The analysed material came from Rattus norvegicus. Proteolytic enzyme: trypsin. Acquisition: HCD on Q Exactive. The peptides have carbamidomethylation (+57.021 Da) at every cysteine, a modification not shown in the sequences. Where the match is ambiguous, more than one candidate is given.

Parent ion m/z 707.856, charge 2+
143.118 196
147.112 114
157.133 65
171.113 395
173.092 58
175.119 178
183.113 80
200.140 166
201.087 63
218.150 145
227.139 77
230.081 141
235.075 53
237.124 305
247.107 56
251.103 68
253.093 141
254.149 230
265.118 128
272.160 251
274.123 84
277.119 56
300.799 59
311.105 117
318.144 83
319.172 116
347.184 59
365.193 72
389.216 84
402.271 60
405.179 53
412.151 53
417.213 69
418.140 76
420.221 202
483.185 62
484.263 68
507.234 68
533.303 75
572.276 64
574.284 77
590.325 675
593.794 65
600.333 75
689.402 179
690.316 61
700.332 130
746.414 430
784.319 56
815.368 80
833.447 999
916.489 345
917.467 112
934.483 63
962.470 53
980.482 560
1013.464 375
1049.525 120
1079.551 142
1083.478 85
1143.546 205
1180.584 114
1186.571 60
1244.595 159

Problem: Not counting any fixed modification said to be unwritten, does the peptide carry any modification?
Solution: Yes - oxidation on M5.

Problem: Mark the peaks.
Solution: [(175.119, "y1"), (319.172, "y3"), (420.221, "y4"), (533.303, "y5"), (590.325, "y6"), (746.414, "y8"), (833.447, "y9"), (980.482, "y10"), (1143.546, "y11"), (572.276, "y11 2+"), (1244.595, "y12"), (171.113, "b2"), (272.160, "b3"), (916.489, "y10-CH4SO"), (962.470, "y10-H2O"), (1079.551, "y11-CH4SO"), (254.149, "b3-H2O"), (417.213, "b4-H2O"), (143.118, "a2"), (173.092, "int(AT)"), (235.075, "int(M[Oxidation]S)"), (237.124, "int(TY-CO)"), (247.107, "int(TY-H2O)"), (265.118, "int(TY)"), (311.105, "int(YM[Oxidation])"), (412.151, "int(TYM[Oxidation])")]

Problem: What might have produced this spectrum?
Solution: VATYM[Oxidation]SGVGLTGSR, 99%
Another precursor seems to contribute: ICEQFEAETPTDSEATHR, 3+, precursor 707.64. Ions: b2 274.123, y4 484.263, y6 700.332, y7 815.368, y9 1013.464